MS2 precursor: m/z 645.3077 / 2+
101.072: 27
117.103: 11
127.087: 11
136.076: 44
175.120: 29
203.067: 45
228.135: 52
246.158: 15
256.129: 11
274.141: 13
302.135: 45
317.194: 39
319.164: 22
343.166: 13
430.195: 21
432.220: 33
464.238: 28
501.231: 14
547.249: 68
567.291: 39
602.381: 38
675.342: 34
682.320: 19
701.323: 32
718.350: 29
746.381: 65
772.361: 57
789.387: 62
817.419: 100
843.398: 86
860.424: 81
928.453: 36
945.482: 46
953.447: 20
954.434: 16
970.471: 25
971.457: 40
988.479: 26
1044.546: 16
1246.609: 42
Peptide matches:
1) SDVQAAK[+43.0058]DDAAR (confidence 90%)
Mods: carbamylation on K7; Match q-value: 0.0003; From protein: Major outer membrane lipoprotein Lpp (lpp, A0A094ZLD6); Residues: 53-64; Residues whose order the peaks leave open: S1-D2
Ion assignments: immonium Q (101.072) | y1 (175.120) | b2 (203.067) | internal-VQ (228.135) | y2 (246.158) | a3 (274.141) | b3 (302.135) | y3 (317.194) | b4 (430.195) | y4 (432.220) | b5 (501.231) | y5 (547.249) | y6-NH3 (701.323) | y6 (718.350) | y7-NH3 (772.361) | y7 (789.387) | y8-NH3 (843.398) | y8 (860.424) | y9-H2O (970.471) | y9-NH3 (971.457) | y9 (988.479)

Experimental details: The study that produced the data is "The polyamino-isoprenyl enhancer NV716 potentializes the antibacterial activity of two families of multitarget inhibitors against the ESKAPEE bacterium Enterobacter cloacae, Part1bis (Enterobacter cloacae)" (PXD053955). organism=Enterobacter cloacae. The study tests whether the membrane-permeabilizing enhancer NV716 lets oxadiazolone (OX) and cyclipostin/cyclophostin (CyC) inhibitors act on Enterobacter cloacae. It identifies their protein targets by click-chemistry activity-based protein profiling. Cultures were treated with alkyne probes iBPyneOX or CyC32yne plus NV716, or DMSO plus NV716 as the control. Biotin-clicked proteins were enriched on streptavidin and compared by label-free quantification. Sample details: strain: ATCC 23355; material: cell lysate; extract: streptavidin enrichment of click-labelled proteins. Peptides were produced with trypsin as the protease. Instrument: Q Exactive Plus. The software merged each recognised isotope cluster into one peak at charge 1.